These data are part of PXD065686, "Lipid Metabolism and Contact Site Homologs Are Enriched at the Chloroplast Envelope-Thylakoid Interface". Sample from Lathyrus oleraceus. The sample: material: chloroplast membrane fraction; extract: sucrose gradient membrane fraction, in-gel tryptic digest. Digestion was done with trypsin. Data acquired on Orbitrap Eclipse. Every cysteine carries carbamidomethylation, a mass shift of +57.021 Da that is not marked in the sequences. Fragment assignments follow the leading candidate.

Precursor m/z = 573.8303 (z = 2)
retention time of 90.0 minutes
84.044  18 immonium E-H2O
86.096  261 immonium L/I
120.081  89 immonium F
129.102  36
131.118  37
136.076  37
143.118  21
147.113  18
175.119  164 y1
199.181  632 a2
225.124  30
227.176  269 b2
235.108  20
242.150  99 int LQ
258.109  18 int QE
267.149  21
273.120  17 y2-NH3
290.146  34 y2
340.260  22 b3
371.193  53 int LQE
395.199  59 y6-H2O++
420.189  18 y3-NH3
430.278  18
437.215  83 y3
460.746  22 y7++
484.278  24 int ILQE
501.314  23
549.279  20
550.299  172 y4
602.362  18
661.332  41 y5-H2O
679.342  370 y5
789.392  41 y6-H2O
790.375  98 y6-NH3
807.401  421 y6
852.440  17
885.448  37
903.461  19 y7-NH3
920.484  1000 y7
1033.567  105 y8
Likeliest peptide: IILQELFDR, probability 0.99
PTMs: none; Chemical formula: C53H87N13O15; Calculated monoisotopic mass: 1145.6445 Da; Error: +1.4 ppm; Cleavages seen: 8 of 8; Precursor neutral mass: 1145.646 Da